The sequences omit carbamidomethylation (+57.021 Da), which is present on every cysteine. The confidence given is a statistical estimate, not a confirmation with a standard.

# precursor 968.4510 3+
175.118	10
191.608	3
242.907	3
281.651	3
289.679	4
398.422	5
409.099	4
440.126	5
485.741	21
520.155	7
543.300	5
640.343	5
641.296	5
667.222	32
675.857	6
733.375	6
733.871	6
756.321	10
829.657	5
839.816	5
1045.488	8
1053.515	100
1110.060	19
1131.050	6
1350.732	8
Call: EM(+15.99)M(+15.99)NFLPSNNLDDAPVLPTNDRPDR, 0.90
Precursor mass error: +3.0 ppm; Matched intensity: 76%; Backbone bonds with an ion: 8 of 24; Protein match: Propionyl-CoA carboxylase beta chain (B9G79_00430, A0A1Z3N3T2); Position in protein: 248-272; Protein's organism: Bdellovibrio bacteriovorus; Observed mass: 2902.331 Da; Residues the ladder does not order: E1-F5, P7-D12, P15-L17, P18-D21, R22-D24
Peak assignments: 1053.515 (y19(2+)), 667.222 (b5-18), 485.741 (y8(2+)), 1110.060 (y20(2+)), 175.118 (y1), 520.155 (b4-18), 733.871 (y13(2+) iso1), 675.857 (y12(2+)), 733.375 (y13(2+)), 641.296 (y5-17), 640.343 (y11(2+)), 543.300 (y4)

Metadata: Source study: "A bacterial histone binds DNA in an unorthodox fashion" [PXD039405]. Experimental condition: organism: Bdellovibrio bacteriovorus; material: cells; extract: whole cell extract; method: Q Exactive, HCD, 120 min gradient. Digestion was done with trypsin. Fragmentation was done with HCD.